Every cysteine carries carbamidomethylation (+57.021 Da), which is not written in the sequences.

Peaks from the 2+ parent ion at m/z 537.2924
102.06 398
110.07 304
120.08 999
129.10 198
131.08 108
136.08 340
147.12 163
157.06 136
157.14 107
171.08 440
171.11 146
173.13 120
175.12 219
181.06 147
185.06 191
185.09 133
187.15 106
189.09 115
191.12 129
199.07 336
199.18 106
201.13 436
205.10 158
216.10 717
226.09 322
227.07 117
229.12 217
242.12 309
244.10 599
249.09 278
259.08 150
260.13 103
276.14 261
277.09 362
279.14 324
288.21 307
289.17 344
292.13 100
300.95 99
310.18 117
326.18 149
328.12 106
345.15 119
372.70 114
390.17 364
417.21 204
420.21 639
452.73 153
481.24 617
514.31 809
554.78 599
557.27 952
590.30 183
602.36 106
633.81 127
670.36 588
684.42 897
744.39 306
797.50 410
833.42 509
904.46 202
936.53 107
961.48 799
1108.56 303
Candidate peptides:
1. M[Oxidation]EIGIPELR: 90%
Elemental formula: C46H80N12O15S; Precursor error: +10.8 ppm; Explained intensity: 22%; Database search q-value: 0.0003; Protein match: Fatty acid biosynthesis transcriptional regulator (fapR, A0A1D2LRS4); Measured neutral mass: 1072.570 Da
Fragment annotation:
102.06 398 immonium E
110.07 304 ?
120.08 999 ?
129.10 198 ?
131.08 108 ?
136.08 340 ?
147.12 163 ?
157.06 136 ?
157.14 107 ?
171.08 440 ?
171.11 146 ?
173.13 120 ?
175.12 219 y_1
181.06 147 ?
185.06 191 ?
185.09 133 ?
187.15 106 ?
189.09 115 ?
191.12 129 ?
199.07 336 ?
199.18 106 ?
201.13 436 ?
205.10 158 ?
216.10 717 ?
226.09 322 ?
227.07 117 ?
229.12 217 ?
242.12 309 ?
244.10 599 ?
249.09 278 a_2
259.08 150 b_2-H2O
260.13 103 ?
276.14 261 ?
277.09 362 b_2
279.14 324 ?
288.21 307 y_2
289.17 344 ?
292.13 100 ?
300.95 99 ?
310.18 117 ?
326.18 149 b_3-CH4SO
328.12 106 ?
345.15 119 ?
372.70 114 ?
390.17 364 b_3
417.21 204 ?
420.21 639 ?
452.73 153 ?
481.24 617 ?
514.31 809 y_4
554.78 599 ?
557.27 952 ?
590.30 183 ?
602.36 106 ?
633.81 127 ?
670.36 588 ?
684.42 897 y_6
744.39 306 ?
797.50 410 y_7
833.42 509 ?
904.46 202 ?
936.53 107 ?
961.48 799 ?
1108.56 303 ?
Another precursor seems to contribute: NETSAFGAYLHMGGR [z=3] - 244.10: b_2 | 289.17: y_3 | 345.15: b_3 | 420.21: y_4 | 557.27: y_5 | 670.36: y_6 | 833.42: y_7 | 904.46: y_8 | 961.48: y_9 | 1108.56: y_10

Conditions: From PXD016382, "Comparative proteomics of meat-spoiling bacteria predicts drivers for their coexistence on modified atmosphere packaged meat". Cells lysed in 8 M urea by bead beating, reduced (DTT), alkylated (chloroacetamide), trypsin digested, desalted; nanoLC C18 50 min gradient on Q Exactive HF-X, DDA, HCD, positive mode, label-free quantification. Sample details: material: bacterial cells; medium: meat simulation medium; time: exponential growth phase. The peptides come from proteins digested with trypsin. The instrument in this experiment was Q Exactive HF-X; ions were fragmented by HCD.